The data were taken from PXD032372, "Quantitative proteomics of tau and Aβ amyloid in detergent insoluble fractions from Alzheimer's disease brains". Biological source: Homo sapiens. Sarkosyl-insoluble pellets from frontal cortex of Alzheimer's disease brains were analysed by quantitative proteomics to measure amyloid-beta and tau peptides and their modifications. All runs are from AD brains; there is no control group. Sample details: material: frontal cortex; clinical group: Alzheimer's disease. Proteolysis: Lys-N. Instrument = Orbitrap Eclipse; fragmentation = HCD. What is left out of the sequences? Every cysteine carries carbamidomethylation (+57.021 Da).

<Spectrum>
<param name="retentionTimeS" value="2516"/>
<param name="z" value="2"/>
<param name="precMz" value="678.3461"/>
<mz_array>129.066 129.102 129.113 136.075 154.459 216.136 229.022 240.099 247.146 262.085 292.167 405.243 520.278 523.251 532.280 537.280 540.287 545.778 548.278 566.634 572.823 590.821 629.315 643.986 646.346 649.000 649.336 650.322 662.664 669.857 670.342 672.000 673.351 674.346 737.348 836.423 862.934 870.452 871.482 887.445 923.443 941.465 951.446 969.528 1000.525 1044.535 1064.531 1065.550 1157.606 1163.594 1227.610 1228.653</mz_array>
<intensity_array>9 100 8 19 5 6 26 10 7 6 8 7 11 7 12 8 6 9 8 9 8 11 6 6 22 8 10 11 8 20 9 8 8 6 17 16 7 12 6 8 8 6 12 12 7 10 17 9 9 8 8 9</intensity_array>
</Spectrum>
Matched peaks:
* 650.322 = y5
* 737.348 = y6
* 836.423 = y7
* 951.446 = y8
* 1064.531 = y9
* 1227.610 = y10
* 292.167 = b2
* 405.243 = b3
* 520.278 = b4
* 548.278 = b9^2
* 673.351 = y6-CH4SO
* 887.445 = y8-CH4SO
* 1163.594 = y10-CH4SO
* 646.346 = prec-CH4SO^2
* 136.075 = imm Y
Sequence: KYLDVSKNM(ox)LE (99%)
Modifications: oxidation on M9 | Share of listed intensity explained: 30% | Bond coverage: 7 of 10 | Protein: Oligodendrocyte-myelin glycoprotein (OMG, P23515) | Protein positions: 126-136 | Taxon: Homo sapiens | Measured neutral mass: 1354.678 Da | Order not fixed by the main ion series: K7-M9, L10-E11